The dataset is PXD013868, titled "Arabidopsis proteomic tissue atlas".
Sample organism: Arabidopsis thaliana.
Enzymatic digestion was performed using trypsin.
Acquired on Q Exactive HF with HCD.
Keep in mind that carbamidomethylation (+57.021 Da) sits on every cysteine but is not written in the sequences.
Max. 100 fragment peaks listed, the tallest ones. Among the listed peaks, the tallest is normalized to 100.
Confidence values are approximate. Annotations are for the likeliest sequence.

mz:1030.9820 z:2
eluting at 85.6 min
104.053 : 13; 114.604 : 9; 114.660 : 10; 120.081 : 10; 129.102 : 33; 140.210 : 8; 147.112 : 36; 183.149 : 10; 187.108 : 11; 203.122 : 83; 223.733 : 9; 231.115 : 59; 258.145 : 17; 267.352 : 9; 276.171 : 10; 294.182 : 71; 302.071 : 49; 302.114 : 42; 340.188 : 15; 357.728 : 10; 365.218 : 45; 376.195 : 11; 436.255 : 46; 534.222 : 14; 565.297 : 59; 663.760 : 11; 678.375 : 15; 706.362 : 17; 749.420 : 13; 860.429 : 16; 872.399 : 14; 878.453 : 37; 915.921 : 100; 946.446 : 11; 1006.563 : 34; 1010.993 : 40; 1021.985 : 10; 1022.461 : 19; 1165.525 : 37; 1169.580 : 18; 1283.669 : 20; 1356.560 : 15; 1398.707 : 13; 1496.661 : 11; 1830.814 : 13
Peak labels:
y1 +K	147.112
y2 +F	294.182
y3 +A	365.218
y4 +A	436.255
y5 +E	565.297
y6 +I	678.375
y7 +A	749.420
y8 +E	878.453
y9 +K	1006.563
y11 +NY	1283.669
y12 +D	1398.707
y15(2+) +TDE	872.399
y16 +S	1830.814
y16(2+)	915.921
b2 +MV	231.115
b5 +STD	534.222
b13	1496.661
y1-H2O	129.102
y2-H2O	276.171
a2	203.122
p-H2O(2+)	1021.985
p-NH3(2+)	1022.461
internal VS	187.108
internal KE	258.145
imm. M	104.053
imm. F	120.081
Best hit: MVSTDEDNYKEAIEAAFK (0.99)
Modifications: none; Intensity explained: 70%; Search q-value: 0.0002; Measured neutral mass: 2059.949 Da